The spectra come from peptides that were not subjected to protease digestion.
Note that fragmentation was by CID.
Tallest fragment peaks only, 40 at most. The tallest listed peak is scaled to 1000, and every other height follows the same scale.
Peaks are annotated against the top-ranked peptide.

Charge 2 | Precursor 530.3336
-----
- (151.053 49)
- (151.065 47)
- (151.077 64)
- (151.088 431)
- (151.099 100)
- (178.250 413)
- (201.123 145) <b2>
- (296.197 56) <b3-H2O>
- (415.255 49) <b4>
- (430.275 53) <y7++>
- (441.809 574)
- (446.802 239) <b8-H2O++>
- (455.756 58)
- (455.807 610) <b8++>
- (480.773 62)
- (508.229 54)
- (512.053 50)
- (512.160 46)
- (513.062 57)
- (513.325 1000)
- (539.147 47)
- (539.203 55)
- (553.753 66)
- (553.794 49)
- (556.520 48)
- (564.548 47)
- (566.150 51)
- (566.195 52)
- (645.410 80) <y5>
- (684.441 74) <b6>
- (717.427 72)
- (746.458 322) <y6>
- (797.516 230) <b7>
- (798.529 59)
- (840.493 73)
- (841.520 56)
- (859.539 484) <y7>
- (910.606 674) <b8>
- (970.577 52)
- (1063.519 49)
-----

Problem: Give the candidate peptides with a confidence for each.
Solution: VTLTIRLLM
Reliability: 0.99

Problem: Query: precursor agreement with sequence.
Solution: The calculated m/z comes out at 530.3334, for an error of +0.4 ppm.

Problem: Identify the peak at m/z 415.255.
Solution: m/z 415.255 = b4; the first 4 residues (VTLT), charge 1+.

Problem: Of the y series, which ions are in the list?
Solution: y5, y6 and y7.

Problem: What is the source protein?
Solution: Poly(rC)-binding protein 1 (PCBP1, Q15365), residues 12 to 20; number of other genes with the same peptide: 2.